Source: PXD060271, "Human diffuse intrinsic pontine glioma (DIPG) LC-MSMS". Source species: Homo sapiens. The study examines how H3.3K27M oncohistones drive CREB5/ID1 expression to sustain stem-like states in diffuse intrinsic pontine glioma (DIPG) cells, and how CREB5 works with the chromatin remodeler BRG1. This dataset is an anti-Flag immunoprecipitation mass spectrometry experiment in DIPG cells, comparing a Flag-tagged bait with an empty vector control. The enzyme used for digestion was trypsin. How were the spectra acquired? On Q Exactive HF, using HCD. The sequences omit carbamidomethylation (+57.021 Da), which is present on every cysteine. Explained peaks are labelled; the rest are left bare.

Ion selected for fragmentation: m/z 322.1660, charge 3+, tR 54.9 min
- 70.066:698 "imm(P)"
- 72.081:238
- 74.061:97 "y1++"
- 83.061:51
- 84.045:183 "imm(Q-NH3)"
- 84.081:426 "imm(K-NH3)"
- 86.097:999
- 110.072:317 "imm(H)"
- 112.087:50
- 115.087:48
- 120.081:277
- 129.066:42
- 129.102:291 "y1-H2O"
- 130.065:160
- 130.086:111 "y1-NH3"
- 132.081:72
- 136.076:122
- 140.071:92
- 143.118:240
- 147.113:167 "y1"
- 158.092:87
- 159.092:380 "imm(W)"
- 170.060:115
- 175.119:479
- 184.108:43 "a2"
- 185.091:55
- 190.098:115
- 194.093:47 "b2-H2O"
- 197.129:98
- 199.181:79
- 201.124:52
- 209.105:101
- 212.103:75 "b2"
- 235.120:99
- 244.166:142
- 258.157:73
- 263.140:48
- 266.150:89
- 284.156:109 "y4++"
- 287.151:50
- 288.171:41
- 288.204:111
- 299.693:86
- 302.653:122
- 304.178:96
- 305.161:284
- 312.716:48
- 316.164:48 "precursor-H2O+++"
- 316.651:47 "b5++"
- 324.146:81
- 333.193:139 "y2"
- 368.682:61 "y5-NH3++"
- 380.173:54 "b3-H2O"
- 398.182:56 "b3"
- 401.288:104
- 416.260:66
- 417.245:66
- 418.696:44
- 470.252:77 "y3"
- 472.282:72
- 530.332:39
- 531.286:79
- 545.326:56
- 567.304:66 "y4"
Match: QT[Dehydrated]WPHWK
Probability: 0.90
Modified residues: dehydration on T2
Precursor error: +4.8 ppm
Intensity explained: 39%
Bonds covered: 5 of 6
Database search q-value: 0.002
Neutral mass: 963.476 Da
Residues the ladder does not order: Q1-T2